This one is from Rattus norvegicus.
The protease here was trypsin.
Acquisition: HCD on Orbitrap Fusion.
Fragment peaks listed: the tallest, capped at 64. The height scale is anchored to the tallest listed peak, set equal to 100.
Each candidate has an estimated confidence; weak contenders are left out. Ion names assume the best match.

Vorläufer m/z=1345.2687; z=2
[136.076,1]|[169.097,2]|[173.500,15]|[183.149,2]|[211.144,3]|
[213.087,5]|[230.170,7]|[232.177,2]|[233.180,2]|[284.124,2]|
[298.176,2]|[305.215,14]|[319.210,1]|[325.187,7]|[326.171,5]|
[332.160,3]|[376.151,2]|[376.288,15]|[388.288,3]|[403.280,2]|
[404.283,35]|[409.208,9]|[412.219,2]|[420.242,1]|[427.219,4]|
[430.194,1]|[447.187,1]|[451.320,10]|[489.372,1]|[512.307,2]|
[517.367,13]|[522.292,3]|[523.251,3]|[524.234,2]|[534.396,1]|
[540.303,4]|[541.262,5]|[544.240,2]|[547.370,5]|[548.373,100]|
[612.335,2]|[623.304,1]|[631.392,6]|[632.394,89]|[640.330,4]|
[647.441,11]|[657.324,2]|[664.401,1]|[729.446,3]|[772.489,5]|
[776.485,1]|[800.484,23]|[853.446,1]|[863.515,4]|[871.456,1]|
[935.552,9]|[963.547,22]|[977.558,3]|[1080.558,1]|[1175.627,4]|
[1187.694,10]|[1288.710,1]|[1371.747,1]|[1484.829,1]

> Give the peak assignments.
451.32 (y1), 548.37 (y2), 647.44 (y3), 776.49 (y4), 863.52 (y5), 977.56 (y6), 1187.69 (y8), 404.28 (b1), 517.37 (b2), 632.39 (b3), 729.45 (b4), 800.48 (b5), 963.55 (b6), 1175.63 (b8), 1288.71 (b9), 1371.75 (b10-H2O), 1484.83 (b11-H2O), 376.29 (a1), 489.37 (a2), 772.49 (a5), 935.55 (a6), 169.10 (PA internal), 183.15 (LP-CO internal), 211.14 (LP internal), 213.09 (DP internal), 284.12 (DPA internal), 325.19 (PLN internal), 326.17 (LDP internal), 332.16 (PAY internal), 376.15 (YPD internal), 412.22 (PLNS internal), 427.22 (PDIT internal), 430.19 (NSEV internal), 447.19 (DPAY internal), 540.30 (PDITL internal), 541.26 (PLNSE internal), 544.24 (PAYPD internal), 640.33 (PLNSEV internal), 657.32 (PAYPDI internal), 136.08 (imm(Y)), 305.22 (whole tag)

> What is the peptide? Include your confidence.
[+304.2071]-VLDPAYPDITLPLNSEVPK[+304.2071] (firm)

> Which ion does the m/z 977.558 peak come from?
It is y6 at m/z 977.558: the last 6 residues (NSEVPK), charge 1+.

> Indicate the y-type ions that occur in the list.
y1, y2, y3, y4, y5, y6 and y8.

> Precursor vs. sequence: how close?
Error in ppm: -0.2 (calculated m/z 1345.2690).

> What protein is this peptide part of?
Ubiquitin conjugation factor E4 (Ube4b, A0A8I6GAW9), residues 943 to 961.